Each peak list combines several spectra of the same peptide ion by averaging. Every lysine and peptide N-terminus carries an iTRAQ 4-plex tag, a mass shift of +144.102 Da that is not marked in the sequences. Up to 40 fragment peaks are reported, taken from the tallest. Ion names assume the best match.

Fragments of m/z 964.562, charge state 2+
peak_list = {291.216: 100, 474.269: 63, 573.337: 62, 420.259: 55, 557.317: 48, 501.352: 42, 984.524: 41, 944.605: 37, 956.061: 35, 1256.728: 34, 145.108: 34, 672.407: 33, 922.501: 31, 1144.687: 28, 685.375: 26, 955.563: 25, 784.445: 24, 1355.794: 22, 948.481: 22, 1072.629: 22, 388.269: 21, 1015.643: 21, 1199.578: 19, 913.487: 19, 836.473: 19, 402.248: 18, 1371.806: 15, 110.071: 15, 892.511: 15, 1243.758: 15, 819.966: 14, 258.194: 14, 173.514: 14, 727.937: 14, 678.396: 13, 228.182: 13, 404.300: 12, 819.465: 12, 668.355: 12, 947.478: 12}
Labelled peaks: [(291.216, "y1"), (474.269, "b3"), (573.337, "b4"), (420.259, "y2"), (557.317, "y3"), (984.524, "y7"), (944.605, "b6"), (956.061, "precursor-NH3^2"), (1256.728, "y8"), (145.108, "tag ion"), (672.407, "b5"), (1144.687, "b8"), (685.375, "y4"), (955.563, "precursor-H2O^2"), (784.445, "y5"), (1355.794, "y9"), (1015.643, "b7"), (913.487, "y6"), (402.248, "y2-H2O"), (1371.806, "b10"), (110.071, "H immonium"), (1243.758, "b9"), (819.966, "b12^2 iso1"), (258.194, "b1"), (727.937, "y10^2"), (678.396, "y9^2"), (819.465, "b12^2"), (668.355, "y4-NH3")]
Candidate: LSEVVKAEVQHEK
Conf.: 99%
Competing matches: none close
Modified residues: only the fixed ones
Elemental formula: C77[13C]9H146N21[15N]3O25
Calculated monoisotopic mass: 1927.1104 Da
Intensity explained: 78%
Order not shown by the fragments: S2-E3

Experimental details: The material is from Plasmodium falciparum. Precursor fragmentation: HCD.